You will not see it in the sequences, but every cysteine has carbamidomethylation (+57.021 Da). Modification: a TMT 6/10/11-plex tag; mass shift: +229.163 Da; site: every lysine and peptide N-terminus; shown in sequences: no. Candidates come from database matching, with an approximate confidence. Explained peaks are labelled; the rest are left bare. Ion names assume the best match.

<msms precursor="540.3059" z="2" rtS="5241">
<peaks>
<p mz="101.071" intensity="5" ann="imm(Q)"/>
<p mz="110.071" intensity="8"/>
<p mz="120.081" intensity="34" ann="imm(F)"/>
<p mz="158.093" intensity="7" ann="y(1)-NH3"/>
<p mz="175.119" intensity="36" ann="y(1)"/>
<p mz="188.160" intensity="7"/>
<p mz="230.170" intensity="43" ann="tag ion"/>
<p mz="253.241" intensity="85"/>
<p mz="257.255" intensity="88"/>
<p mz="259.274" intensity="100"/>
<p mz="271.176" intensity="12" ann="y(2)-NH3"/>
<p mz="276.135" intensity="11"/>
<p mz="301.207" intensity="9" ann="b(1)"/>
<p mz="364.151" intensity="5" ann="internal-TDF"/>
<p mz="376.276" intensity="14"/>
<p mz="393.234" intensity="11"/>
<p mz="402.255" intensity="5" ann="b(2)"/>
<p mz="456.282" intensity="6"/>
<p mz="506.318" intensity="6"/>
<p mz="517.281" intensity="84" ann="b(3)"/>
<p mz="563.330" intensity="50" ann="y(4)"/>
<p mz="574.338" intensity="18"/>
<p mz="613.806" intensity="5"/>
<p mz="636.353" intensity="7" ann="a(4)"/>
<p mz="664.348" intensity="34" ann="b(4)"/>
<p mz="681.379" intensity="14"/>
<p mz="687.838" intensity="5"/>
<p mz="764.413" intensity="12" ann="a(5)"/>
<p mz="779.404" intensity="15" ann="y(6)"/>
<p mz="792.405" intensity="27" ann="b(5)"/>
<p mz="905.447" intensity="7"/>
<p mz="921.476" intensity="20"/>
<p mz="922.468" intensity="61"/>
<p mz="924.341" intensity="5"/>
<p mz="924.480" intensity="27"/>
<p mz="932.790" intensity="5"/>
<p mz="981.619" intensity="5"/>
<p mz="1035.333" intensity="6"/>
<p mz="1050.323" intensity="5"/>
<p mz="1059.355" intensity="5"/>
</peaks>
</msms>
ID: ATDFQIR
Posterior probability: 0.99
Lower-ranked matches: -
Theoretical neutral mass: 1078.5974 Da; Matched intensity: 42%; Bond coverage: 6 of 6; From protein: C2 domain-containing protein (MGAL_10B020793, A0A8B6DMF0); Protein positions: 209-215; Taxon: Mytilus galloprovincialis; Neutral mass: 1078.597 Da; Order not shown by the fragments: none

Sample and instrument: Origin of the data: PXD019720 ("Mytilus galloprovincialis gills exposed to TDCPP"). The biological source of the sample is Mytilus galloprovincialis. The sample: run type: fraction series; material: gills; mixed conditions: control, solvent control (acetone) and TDCPP 10 µg/L at 7 and 28 days; extract: high pH reversed-phase peptide fraction; fraction: fraction 4. enzyme=trypsin. The instrument used was LTQ Orbitrap Elite.